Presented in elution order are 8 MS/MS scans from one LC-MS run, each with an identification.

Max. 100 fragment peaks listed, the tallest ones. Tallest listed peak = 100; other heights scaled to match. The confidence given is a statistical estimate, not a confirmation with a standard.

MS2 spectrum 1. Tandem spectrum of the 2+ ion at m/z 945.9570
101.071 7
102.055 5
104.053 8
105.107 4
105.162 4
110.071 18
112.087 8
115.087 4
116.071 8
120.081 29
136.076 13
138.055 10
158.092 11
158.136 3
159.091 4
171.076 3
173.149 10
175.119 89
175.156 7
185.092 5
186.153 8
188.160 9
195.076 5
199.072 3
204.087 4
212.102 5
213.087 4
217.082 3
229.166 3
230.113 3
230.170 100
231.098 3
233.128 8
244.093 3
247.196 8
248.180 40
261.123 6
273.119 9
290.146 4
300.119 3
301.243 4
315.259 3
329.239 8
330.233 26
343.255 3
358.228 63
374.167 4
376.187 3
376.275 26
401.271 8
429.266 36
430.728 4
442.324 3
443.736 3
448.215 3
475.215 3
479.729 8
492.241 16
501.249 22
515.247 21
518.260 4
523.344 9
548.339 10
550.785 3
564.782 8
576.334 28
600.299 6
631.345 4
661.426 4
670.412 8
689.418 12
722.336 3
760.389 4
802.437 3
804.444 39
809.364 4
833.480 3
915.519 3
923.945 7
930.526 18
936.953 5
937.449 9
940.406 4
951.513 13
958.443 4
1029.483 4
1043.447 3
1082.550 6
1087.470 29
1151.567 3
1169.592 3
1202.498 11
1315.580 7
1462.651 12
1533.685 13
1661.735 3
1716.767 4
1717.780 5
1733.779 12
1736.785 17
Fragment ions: 175.119 -> y1+ | 290.146 -> y2+ | 492.241 -> y4+ | 722.336 -> y6+ | 809.364 -> y7+ | 940.406 -> y8+ | 1087.470 -> y9+ | 1202.498 -> y10+ | 1315.580 -> y11+ | 1462.651 -> y12+ | 1533.685 -> y13+ | 358.228 -> b1+ | 429.266 -> b2+ | 576.334 -> b3+ | 689.418 -> b4+ | 804.444 -> b5+ | 951.513 -> b6+ | 1082.550 -> b7+ | 1169.592 -> b8+ | 158.092 -> y1-NH3+ | 273.119 -> y2-NH3+ | 374.167 -> y3-NH3+ | 475.215 -> y4-NH3+ | 1151.567 -> b8-H2O+ | 330.233 -> a1+ | 401.271 -> a2+ | 548.339 -> a3+ | 661.426 -> a4+ | 936.953 -> parent-H2O++ | 937.449 -> parent-NH3++ | 199.072 -> internal-TD-H2O | 213.087 -> internal-TE-H2O | 217.082 -> internal-TD | 231.098 -> internal-TE | 376.187 -> internal-FID | 101.071 -> imm(Q) | 102.055 -> imm(E) | 104.053 -> imm(M) | 112.087 -> imm(R-NH3) | 120.081 -> imm(F) | 230.170 -> intact tag
Best hit: [TMT6plex]-QAFIDFMSTETTDR (confidence 99%)

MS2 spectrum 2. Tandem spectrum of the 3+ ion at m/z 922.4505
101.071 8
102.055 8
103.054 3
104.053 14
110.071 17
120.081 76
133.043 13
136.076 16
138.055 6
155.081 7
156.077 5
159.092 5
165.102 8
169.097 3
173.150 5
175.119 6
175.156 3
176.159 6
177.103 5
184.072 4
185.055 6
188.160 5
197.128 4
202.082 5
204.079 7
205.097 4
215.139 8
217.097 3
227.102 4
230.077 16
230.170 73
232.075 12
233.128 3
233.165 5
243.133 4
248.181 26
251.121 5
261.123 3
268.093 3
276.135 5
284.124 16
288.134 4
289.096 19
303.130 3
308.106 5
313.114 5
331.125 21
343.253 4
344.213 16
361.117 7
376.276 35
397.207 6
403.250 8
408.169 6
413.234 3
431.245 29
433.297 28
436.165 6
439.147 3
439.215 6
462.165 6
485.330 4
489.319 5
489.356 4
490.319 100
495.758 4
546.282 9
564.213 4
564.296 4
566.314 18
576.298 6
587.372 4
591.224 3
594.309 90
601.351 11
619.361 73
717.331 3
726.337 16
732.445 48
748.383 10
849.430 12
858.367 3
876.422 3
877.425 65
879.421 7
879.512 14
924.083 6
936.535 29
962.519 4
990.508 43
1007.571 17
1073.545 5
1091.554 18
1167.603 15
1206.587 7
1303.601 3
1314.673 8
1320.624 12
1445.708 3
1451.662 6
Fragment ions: 376.276 -> y1+ | 433.297 -> y2+ | 490.319 -> y3+ | 619.361 -> y4+ | 732.445 -> y5+ | 879.512 -> y6+ | 936.535 -> y7+ | 1007.571 -> y8+ | 1167.603 -> y9+ | 1314.673 -> y10+ | 1445.708 -> y11+ | 344.213 -> b1+ | 431.245 -> b2+ | 594.309 -> b3+ | 748.383 -> b5+ | 877.425 -> b6+ | 990.508 -> b7+ | 1091.554 -> b8+ | 1206.587 -> b9+ | 1320.624 -> b10+ | 1451.662 -> b11+ | 601.351 -> y4-H2O+ | 879.421 -> y14-H2O++ | 413.234 -> b2-H2O+ | 576.298 -> b3-H2O+ | 1073.545 -> b8-H2O+ | 1303.601 -> b10-NH3+ | 403.250 -> a2+ | 566.314 -> a3+ | 849.430 -> a6+ | 962.519 -> a7+ | 155.081 -> internal-PG | 177.103 -> internal-GF-CO | 197.128 -> internal-IT-H2O | 202.082 -> internal-N[Deamidated]N-CO | 204.079 -> internal-C[Carbamidomethyl]A-CO | 205.097 -> internal-GF | 215.139 -> internal-IT | 230.077 -> internal-N[Deamidated]N | 232.075 -> internal-C[Carbamidomethyl]A | 233.128 -> internal-YP-CO | 243.133 -> internal-EI | 261.123 -> internal-YP | 276.135 -> internal-AGF | 284.124 -> internal-PGE | 289.096 -> internal-C[Carbamidomethyl]AG | 308.106 -> internal-FC[Carbamidomethyl] | 313.114 -> internal-TN[Deamidated]N-H2O | 331.125 -> internal-TN[Deamidated]N | 361.117 -> internal-N[Deamidated]NM | 397.207 -> internal-PGEI | 436.165 -> internal-FC[Carbamidomethyl]AG | 439.147 -> internal-MFC[Carbamidomethyl] | 462.165 -> internal-TN[Deamidated]NM | 102.055 -> imm(E) | 104.053 -> imm(M) | 120.081 -> imm(F) | 133.043 -> imm(C(cam)) | 136.076 -> imm(Y) | 230.170 -> intact tag
Best hit: [TMT6plex]-NSYPGEITN[Deamidated]NMFC[Carbamidomethyl]AGFLEGGK[TMT6plex] (confidence 90%); [TMT6plex]-NSYPGEITNN[Deamidated]MFC[Carbamidomethyl]AGFLEGGK[TMT6plex] (confidence 10%)
The peaks do not settle the modification site.

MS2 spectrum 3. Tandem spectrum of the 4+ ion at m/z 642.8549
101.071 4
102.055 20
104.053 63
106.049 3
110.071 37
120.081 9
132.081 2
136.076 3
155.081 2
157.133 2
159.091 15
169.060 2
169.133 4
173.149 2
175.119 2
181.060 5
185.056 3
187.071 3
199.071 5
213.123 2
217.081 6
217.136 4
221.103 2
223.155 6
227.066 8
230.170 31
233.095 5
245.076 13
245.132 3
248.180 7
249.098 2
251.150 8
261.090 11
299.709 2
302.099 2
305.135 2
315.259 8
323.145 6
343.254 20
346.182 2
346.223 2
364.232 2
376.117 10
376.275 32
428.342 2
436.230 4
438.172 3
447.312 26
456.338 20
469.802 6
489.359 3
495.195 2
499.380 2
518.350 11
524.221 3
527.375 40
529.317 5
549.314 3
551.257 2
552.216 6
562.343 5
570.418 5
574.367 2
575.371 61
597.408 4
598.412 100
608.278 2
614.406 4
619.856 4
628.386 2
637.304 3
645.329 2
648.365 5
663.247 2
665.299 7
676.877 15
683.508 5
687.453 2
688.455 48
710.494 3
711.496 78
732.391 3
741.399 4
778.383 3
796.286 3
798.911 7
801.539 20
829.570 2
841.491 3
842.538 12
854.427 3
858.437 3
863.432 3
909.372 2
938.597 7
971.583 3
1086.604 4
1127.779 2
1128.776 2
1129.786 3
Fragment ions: 376.275 -> y1+ | 447.312 -> y2+ | 518.350 -> y3+ | 575.371 -> y4+ | 688.455 -> y5+ | 801.539 -> y6+ | 938.597 -> y7+ | 469.802 -> y7++ | 562.343 -> y9++ | 619.856 -> y10++ | 648.365 -> y11++ | 676.877 -> y12++ | 741.399 -> y13++ | 798.911 -> y14++ | 863.432 -> y15++ | 343.254 -> b1+ | 456.338 -> b2+ | 527.375 -> b3+ | 598.412 -> b4+ | 711.496 -> b5+ | 842.538 -> b6+ | 971.583 -> b7+ | 1086.604 -> b8+ | 732.391 -> y13-H2O++ | 854.427 -> y15-H2O++ | 315.259 -> a1+ | 428.342 -> a2+ | 499.380 -> a3+ | 570.418 -> a4+ | 169.060 -> internal-EG-H2O | 187.071 -> internal-EG | 217.081 -> internal-ED-CO | 217.136 -> internal-LM-CO | 223.155 -> internal-HL-CO | 227.066 -> internal-ED-H2O | 233.095 -> internal-ME-CO | 245.076 -> internal-ED | 245.132 -> internal-LM | 251.150 -> internal-HL | 261.090 -> internal-ME | 302.099 -> internal-DEG | 323.145 -> internal-GQH | 364.232 -> internal-HLL | 376.117 -> internal-MED | 436.230 -> internal-GQHL | 438.172 -> internal-N[Deamidated]GQH | 101.071 -> imm(Q) | 102.055 -> imm(E) | 104.053 -> imm(M) | 110.071 -> imm(H) | 230.170 -> intact tag
Best hit: [TMT6plex]-LLAALMEDEGGN[Deamidated]GQHLLGAAK[TMT6plex] with an M+1 precursor (confidence 90%)

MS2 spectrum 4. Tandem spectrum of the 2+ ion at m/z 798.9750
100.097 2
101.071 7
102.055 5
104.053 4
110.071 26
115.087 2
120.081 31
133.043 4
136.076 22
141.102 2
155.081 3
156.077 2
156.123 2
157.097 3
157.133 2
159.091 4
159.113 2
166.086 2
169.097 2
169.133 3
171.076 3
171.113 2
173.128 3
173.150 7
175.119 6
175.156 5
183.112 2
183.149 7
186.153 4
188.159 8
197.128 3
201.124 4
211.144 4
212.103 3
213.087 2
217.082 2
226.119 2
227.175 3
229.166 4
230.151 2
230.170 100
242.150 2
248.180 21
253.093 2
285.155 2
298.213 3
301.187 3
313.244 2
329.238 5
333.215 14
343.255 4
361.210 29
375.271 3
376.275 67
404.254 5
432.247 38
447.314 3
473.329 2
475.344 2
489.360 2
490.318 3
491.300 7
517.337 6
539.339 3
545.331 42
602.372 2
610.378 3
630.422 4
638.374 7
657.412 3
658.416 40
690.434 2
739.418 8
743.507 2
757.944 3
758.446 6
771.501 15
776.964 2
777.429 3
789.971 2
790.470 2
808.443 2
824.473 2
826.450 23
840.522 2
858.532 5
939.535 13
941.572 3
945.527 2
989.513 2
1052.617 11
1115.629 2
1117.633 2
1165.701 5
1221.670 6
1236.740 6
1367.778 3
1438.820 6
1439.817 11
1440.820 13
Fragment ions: 376.275 -> y1+ | 491.300 -> y2+ | 638.374 -> y3+ | 739.418 -> y4+ | 826.450 -> y5+ | 939.535 -> y6+ | 1052.617 -> y7+ | 1165.701 -> y8+ | 1236.740 -> y9+ | 361.210 -> b1+ | 432.247 -> b2+ | 545.331 -> b3+ | 658.416 -> b4+ | 771.501 -> b5+ | 858.532 -> b6+ | 1221.670 -> b9+ | 808.443 -> y5-H2O+ | 840.522 -> b6-H2O+ | 941.572 -> b7-H2O+ | 333.215 -> a1+ | 404.254 -> a2+ | 517.337 -> a3+ | 630.422 -> a4+ | 743.507 -> a5+ | 789.971 -> parent-H2O++ | 173.128 -> internal-IS-CO | 183.112 -> internal-IS-H2O | 201.124 -> internal-IS | 227.175 -> internal-LL | 298.213 -> internal-ALL | 104.053 -> imm(M) | 120.081 -> imm(F) | 230.170 -> intact tag | 790.470 -> parent-H2O++ M+1
Best hit: [TMT6plex]-MALLISTFDK[TMT6plex] (confidence 99%)

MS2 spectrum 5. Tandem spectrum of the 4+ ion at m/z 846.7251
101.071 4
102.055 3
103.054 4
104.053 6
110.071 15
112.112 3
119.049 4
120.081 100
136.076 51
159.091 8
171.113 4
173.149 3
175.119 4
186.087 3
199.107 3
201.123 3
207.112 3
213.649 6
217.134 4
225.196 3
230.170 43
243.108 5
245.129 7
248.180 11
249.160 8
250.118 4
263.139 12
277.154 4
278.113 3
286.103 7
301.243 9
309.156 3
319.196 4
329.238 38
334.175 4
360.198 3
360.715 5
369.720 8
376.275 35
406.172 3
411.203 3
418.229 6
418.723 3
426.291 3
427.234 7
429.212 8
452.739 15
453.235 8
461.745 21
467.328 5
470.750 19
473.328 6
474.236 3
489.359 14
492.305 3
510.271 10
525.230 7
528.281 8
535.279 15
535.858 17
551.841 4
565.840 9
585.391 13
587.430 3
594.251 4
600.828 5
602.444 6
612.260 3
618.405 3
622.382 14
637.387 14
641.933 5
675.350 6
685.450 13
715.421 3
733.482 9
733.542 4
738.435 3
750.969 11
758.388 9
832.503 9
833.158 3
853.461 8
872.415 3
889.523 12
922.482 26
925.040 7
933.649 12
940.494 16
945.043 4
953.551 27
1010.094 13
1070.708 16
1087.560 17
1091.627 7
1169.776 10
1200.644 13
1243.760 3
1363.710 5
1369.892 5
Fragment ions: 376.275 -> y1+ | 933.649 -> y4+ | 467.328 -> y4++ | 1070.708 -> y5+ | 535.858 -> y5++ | 1169.776 -> y6+ | 585.391 -> y6++ | 641.933 -> y7++ | 1369.892 -> y8+ | 685.450 -> y8++ | 750.969 -> y9++ | 832.503 -> y10++ | 889.523 -> y11++ | 925.040 -> y12++ | 953.551 -> y13++ | 1010.094 -> y14++ | 1091.627 -> y15++ | 329.238 -> b1+ | 426.291 -> b2+ | 637.387 -> b4+ | 738.435 -> b5+ | 853.461 -> b6+ | 940.494 -> b7+ | 1087.560 -> b8+ | 1200.644 -> b9+ | 1363.710 -> b10+ | 945.043 -> y13-NH3++ | 922.482 -> b7-H2O+ | 301.243 -> a1+ | 171.113 -> internal-LG | 186.087 -> internal-AN | 201.123 -> internal-SI | 243.108 -> internal-GAN | 249.160 -> internal-LY-CO | 250.118 -> internal-NY-CO | 277.154 -> internal-LY | 278.113 -> internal-NY | 309.156 -> internal-PPN | 334.175 -> internal-YLG | 406.172 -> internal-GANY | 525.230 -> internal-PPNTD | 612.260 -> internal-PPNTDS | 104.053 -> imm(M) | 110.071 -> imm(H) | 120.081 -> imm(F) | 136.076 -> imm(Y) | 230.170 -> intact tag
Best hit: [TMT6plex]-VPPNTDSFLYLGANYMSIVHSLK[TMT6plex]K[TMT6plex] with an M+2 precursor (confidence 99%)

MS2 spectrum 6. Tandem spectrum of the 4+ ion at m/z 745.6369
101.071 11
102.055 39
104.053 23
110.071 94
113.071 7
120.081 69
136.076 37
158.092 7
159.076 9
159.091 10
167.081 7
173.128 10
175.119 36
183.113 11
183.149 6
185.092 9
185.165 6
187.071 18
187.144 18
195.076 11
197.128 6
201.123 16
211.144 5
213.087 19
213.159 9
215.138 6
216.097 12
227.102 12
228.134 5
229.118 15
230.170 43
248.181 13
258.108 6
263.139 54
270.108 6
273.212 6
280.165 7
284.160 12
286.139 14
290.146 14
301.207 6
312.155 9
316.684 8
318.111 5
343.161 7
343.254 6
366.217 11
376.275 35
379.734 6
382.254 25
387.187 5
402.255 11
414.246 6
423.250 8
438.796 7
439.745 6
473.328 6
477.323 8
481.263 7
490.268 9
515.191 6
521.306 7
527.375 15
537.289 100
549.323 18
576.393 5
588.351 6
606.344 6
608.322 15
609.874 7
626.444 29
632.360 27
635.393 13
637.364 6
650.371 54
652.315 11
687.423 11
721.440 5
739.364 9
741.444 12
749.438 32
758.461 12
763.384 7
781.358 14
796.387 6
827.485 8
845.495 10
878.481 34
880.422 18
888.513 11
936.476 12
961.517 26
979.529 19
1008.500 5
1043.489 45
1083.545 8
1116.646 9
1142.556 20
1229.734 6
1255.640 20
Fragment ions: 175.119 -> y1+ | 537.289 -> y5+ | 652.315 -> y6+ | 781.358 -> y7+ | 880.422 -> y8+ | 1043.489 -> y9+ | 1142.556 -> y10+ | 1255.640 -> y11+ | 301.207 -> b1+ | 402.255 -> b2+ | 549.323 -> b3+ | 650.371 -> b4+ | 749.438 -> b5+ | 878.481 -> b6+ | 979.529 -> b7+ | 158.092 -> y1-NH3+ | 632.360 -> b4-H2O+ | 961.517 -> b7-H2O+ | 273.212 -> a1+ | 721.440 -> a5+ | 159.076 -> internal-SA | 173.128 -> internal-TV-CO | 183.113 -> internal-TV-H2O | 185.092 -> internal-DP-CO | 185.165 -> internal-VL-CO | 187.071 -> internal-GE | 187.144 -> internal-TI-CO | 197.128 -> internal-TI-H2O | 201.123 -> internal-TV | 213.087 -> internal-DP | 213.159 -> internal-VL | 215.138 -> internal-TI | 216.097 -> internal-SAG | 229.118 -> internal-VE | 263.139 -> internal-VY | 286.139 -> internal-GEV | 318.111 -> internal-MGE | 102.055 -> imm(E) | 104.053 -> imm(M) | 110.071 -> imm(H) | 120.081 -> imm(F) | 136.076 -> imm(Y) | 230.170 -> intact tag
Best hit: [TMT6plex]-ATFTVETISAGMGEVLVYVEDPAGHR with an M+1 precursor (confidence 99%)

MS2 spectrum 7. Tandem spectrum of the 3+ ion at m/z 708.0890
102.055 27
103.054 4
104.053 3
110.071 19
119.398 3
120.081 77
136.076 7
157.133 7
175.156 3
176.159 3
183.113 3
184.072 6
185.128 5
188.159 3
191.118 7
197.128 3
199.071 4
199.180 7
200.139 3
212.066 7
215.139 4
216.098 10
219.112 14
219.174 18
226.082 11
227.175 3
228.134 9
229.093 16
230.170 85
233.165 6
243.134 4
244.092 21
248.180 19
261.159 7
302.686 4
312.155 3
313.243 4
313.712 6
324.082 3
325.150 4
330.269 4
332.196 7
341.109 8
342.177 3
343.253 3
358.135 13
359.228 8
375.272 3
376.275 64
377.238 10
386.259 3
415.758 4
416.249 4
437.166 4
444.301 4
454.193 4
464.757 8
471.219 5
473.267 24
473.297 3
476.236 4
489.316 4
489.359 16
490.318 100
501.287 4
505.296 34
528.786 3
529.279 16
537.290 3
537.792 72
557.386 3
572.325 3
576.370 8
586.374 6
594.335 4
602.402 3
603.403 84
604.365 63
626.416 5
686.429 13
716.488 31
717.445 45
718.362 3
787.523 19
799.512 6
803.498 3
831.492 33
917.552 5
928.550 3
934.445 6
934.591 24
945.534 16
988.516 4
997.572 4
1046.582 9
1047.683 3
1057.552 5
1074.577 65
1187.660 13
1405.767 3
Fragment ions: 376.275 -> y1+ | 490.318 -> y2+ | 603.403 -> y3+ | 716.488 -> y4+ | 787.523 -> y5+ | 934.591 -> y6+ | 1047.683 -> y7+ | 377.238 -> b1+ | 505.296 -> b2+ | 604.365 -> b3+ | 717.445 -> b4+ | 831.492 -> b5+ | 945.534 -> b6+ | 1074.577 -> b7+ | 1187.660 -> b8+ | 1405.767 -> b10+ | 586.374 -> y3-NH3+ | 1057.552 -> b7-NH3+ | 576.370 -> a3+ | 803.498 -> a5+ | 1046.582 -> a7+ | 157.133 -> internal-AI-CO | 185.128 -> internal-AI | 191.118 -> internal-FA-CO | 199.180 -> internal-IL-CO | 200.139 -> internal-QV-CO | 215.139 -> internal-EI-CO | 216.098 -> internal-NE-CO | 219.112 -> internal-FA | 226.082 -> internal-NE-H2O | 227.175 -> internal-IL | 228.134 -> internal-QV | 229.093 -> internal-NN | 233.165 -> internal-IF-CO | 243.134 -> internal-EI | 244.092 -> internal-NE | 261.159 -> internal-IF | 332.196 -> internal-IFA | 342.177 -> internal-LNN | 358.135 -> internal-NNE | 471.219 -> internal-LNNE | 102.055 -> imm(E) | 120.081 -> imm(F) | 230.170 -> intact tag
Best hit: [TMT6plex]-FQVLNNEIFAILNK[TMT6plex] with an M+1 precursor (confidence 99%)

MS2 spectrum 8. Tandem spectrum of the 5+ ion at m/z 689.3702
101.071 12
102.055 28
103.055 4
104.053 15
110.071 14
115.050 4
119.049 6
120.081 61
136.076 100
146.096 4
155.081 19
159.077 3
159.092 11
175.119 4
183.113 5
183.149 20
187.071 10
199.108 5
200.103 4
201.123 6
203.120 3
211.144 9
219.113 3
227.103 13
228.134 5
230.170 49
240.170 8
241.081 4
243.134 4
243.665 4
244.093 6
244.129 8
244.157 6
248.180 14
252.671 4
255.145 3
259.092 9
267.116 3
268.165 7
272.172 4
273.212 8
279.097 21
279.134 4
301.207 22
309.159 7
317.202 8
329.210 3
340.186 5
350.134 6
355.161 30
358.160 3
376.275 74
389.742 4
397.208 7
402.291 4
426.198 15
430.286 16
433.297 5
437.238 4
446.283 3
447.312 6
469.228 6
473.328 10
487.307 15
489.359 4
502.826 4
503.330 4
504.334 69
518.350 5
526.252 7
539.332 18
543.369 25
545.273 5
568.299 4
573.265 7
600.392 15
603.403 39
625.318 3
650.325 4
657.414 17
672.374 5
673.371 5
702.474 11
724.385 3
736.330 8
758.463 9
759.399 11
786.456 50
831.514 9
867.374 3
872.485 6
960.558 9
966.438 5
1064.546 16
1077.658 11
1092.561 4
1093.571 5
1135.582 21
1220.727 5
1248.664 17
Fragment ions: 376.275 -> y1+ | 504.334 -> y2+ | 252.671 -> y2++ | 603.403 -> y3+ | 702.474 -> y4+ | 831.514 -> y5+ | 960.558 -> y6+ | 317.202 -> b1+ | 430.286 -> b2+ | 543.369 -> b3+ | 600.392 -> b4+ | 657.414 -> b5+ | 786.456 -> b6+ | 1064.546 -> b8+ | 1135.582 -> b9+ | 1248.664 -> b10+ | 487.307 -> y2-NH3+ | 244.157 -> y2-NH3++ | 402.291 -> a2+ | 758.463 -> a6+ | 115.050 -> internal-GG | 155.081 -> internal-GP | 159.077 -> internal-GE-CO | 183.149 -> internal-LP-CO | 187.071 -> internal-GE | 199.108 -> internal-PE-CO | 200.103 -> internal-QA | 211.144 -> internal-LP | 219.113 -> internal-AF | 227.103 -> internal-PE | 228.134 -> internal-VQ | 241.081 -> internal-EE-H2O | 243.134 -> internal-IE | 244.093 -> internal-GGE | 259.092 -> internal-EE | 268.165 -> internal-GPI | 279.097 -> internal-YD | 340.186 -> internal-LPE | 350.134 -> internal-GEY | 355.161 -> internal-PEQ | 358.160 -> internal-EEV | 397.208 -> internal-DALP | 426.198 -> internal-PEQA | 469.228 -> internal-PIEE | 568.299 -> internal-PIEEV | 573.265 -> internal-PEQAF | 736.330 -> internal-PEQAFY | 101.071 -> imm(Q) | 102.055 -> imm(E) | 104.053 -> imm(M) | 120.081 -> imm(F) | 136.076 -> imm(Y) | 230.170 -> intact tag
Best hit: [TMT6plex]-SILGGEYDALPEQAFYMVGPIEEVVQK[TMT6plex] with an M+2 precursor (confidence 98%)

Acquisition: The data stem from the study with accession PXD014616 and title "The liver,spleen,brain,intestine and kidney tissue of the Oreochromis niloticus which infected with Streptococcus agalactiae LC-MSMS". Sample source (organism): Oreochromis niloticus niloticus. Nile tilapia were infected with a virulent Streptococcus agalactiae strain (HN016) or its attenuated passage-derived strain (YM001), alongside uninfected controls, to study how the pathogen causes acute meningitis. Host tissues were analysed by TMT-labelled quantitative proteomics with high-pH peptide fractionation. Experimental condition: fraction: 10. Digestion enzyme: trypsin. The instrument in this experiment was Q Exactive; ions were fragmented by HCD.